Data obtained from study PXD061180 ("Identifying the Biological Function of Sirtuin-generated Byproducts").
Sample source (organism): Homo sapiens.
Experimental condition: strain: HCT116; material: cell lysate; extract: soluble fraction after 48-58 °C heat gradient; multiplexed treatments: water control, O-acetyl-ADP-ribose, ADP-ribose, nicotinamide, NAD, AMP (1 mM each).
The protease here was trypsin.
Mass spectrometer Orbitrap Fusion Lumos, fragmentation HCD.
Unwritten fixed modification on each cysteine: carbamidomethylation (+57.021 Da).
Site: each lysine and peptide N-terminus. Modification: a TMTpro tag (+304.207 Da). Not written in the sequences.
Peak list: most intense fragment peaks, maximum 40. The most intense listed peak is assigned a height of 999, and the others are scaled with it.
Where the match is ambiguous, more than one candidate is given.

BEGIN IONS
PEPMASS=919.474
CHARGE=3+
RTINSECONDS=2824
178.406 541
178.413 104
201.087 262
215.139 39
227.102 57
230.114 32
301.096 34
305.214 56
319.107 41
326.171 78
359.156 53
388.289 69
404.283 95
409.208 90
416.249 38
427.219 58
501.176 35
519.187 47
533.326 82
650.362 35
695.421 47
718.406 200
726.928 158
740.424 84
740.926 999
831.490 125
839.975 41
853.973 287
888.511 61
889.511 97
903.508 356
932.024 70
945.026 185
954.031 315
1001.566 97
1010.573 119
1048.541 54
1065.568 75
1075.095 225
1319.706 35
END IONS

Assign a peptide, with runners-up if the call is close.
VEGQLGCKPEVTIECTGAEA, probability 99%

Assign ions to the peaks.
y2-H2O (201.087), TI internal (215.139), PE internal (227.102), TGA internal (230.114), CTG-H2O internal (301.096), whole tag (305.214), CTG internal (319.107), PEV internal (326.171), TGAE internal (359.156), b1 (404.283), PEVT internal (427.219), b2 (533.326), GCK internal (650.362), b4 (718.406), b8++ (740.926), b5 (831.490), b10++ (853.973), b6 (888.511), b11++ (903.508), b12-H2O++ (945.026), b12++ (954.031), b13-H2O++ (1001.566), b13++ (1010.573), b7 (1048.541), b14++ (1075.095)

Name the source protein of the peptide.
Sorbitol dehydrogenase (SORD, Q00796), residues 236 to 255.

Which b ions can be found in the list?
b1, b2, b4, b5, b6, b7, b8, b10, b11, b12, b13 and b14.